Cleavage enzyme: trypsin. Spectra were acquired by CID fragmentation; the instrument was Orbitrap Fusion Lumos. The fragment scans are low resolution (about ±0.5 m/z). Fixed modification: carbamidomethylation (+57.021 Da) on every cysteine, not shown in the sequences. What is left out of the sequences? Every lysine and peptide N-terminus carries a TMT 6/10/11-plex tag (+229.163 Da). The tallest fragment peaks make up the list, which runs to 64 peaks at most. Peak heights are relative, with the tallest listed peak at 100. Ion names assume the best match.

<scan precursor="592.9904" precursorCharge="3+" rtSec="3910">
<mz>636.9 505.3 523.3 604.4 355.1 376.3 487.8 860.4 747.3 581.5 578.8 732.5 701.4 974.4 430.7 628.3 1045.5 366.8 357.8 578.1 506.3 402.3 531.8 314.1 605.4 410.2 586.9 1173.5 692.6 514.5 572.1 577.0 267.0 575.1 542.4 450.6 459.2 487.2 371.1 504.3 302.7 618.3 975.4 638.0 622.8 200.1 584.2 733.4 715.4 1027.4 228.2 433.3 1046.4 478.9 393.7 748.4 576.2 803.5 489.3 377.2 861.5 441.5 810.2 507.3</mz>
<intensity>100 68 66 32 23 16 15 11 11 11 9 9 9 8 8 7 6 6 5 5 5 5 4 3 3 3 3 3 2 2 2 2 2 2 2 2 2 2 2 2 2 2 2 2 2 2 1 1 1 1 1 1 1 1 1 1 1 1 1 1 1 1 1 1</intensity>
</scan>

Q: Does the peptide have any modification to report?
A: No.

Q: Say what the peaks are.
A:
- 366.8: y4^2
- 376.3: y1
- 377.2: y1 isotope
- 402.3: y5^2
- 430.7: b5^2
- 487.8: b6^2
- 505.3: y2
- 506.3: y2 isotope
- 514.5: b7-18^2
- 523.3: b7^2
- 586.9: p-18^3
- 604.4: y3
- 605.4: y3 isotope
- 636.9: b9^2
- 701.4: b10^2
- 732.5: y4
- 733.4: y4 isotope
- 747.3: b4
- 748.4: b4 isotope
- 803.5: y5
- 860.4: b5
- 861.5: b5 isotope
- 974.4: b6
- 975.4: b6 isotope
- 1045.5: b7
- 1046.4: b7 isotope
- 1173.5: b8

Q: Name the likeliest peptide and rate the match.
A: MQEELNAQVEK
Confidence: secure

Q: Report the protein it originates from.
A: Selenoprotein S (SELENOS, Q9BQE4), residues 89 to 99.

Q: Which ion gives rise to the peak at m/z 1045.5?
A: The ion b7 gives the peak at m/z 1045.5; it corresponds to the first 7 residues (MQEELNA), charge 1+.